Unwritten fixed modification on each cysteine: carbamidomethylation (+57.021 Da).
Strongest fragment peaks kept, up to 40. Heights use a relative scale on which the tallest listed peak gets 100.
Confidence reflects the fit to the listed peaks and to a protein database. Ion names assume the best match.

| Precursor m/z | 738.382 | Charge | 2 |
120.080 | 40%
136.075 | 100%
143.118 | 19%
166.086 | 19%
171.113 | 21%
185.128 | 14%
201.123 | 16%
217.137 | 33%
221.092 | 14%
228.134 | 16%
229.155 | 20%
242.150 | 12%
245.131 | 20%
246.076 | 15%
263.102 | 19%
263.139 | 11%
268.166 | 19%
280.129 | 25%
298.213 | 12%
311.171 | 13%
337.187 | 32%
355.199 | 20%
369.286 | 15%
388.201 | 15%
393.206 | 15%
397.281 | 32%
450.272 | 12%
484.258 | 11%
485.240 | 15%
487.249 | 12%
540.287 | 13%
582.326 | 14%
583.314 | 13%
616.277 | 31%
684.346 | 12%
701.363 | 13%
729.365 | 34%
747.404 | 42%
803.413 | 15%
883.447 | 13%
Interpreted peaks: 120.080 F immonium; 166.086 y1; 228.134 internal GGL; 242.150 internal GLA; 263.102 y2-NH3; 268.166 internal IPG; 280.129 y2; 355.199 internal PGLS; 393.206 y3; 582.326 internal PGLSIN; 616.277 b7; 701.363 a8; 729.365 b8; 747.404 y7; 883.447 b10
Potential peptides:
#1 MGGGLAEIPGLSINF: 90%
Explained intensity: 40%
Bonds covered: 6 of 14
Protein's organism: Homo sapiens

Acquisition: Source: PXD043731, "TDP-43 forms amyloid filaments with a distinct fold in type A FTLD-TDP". Sample species: Homo sapiens. The peptides result from digestion with chymotrypsin. Data were collected with HCD fragmentation on Orbitrap Eclipse.